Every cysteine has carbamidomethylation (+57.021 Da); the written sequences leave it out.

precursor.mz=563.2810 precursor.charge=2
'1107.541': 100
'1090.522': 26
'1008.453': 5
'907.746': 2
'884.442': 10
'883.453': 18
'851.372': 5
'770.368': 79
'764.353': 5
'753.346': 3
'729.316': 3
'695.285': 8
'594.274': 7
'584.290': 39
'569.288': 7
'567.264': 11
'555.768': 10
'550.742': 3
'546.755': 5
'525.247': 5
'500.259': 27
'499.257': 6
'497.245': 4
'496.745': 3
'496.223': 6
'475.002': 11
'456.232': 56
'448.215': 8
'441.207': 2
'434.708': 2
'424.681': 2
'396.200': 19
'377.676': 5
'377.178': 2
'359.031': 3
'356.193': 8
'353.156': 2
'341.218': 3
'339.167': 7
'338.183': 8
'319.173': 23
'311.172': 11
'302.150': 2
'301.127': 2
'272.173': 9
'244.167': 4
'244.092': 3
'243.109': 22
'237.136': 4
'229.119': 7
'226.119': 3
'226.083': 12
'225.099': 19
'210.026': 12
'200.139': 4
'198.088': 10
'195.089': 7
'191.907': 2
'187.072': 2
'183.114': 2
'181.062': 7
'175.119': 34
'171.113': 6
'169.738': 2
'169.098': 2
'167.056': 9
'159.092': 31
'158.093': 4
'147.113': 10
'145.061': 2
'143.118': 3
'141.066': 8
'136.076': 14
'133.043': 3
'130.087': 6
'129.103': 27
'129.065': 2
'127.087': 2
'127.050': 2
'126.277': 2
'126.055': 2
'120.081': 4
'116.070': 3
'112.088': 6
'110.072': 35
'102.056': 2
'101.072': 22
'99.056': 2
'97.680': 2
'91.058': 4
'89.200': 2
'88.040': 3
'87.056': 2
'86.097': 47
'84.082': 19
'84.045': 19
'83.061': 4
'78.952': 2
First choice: QNIWQHGSR, very strong, 99%
PTMs: none | Formula: C48H72N18O14 | Bonds covered: 7 of 8 | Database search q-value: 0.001 | Precursor neutral mass: 1124.547 Da
Ions assigned: 175.119 y1; 319.173 y3; 456.232 y4; 584.290 y5; 770.368 y6; 883.453 y7; 499.257 y8^2+; 243.109 b2; 356.193 b3; 158.093 y1-17; 302.150 y3-17; 567.264 y5-17; 753.346 y6-17; 377.178 y6-17^2+; 225.099 b2-18; 226.083 b2-17; 338.183 b3-18; 339.167 b3-17; 525.247 b4-17; 101.072 a1; 127.050 int GS-18; 145.061 int GS; 195.089 int HG; 84.045 immonium Q-17; 86.097 immonium L/I; 87.056 immonium N; 110.072 immonium H; 112.088 immonium R-17; 159.092 immonium W

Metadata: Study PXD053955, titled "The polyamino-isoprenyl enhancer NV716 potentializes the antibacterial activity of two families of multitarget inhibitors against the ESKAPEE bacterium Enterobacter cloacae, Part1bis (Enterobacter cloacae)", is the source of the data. Sample: Enterobacter cloacae. Sample details: strain: ATCC 23355; material: cell lysate; extract: streptavidin enrichment of click-labelled proteins. Digestion was done with trypsin. Run on Q Exactive Plus. Note that fragments of known charge are reported as if singly charged.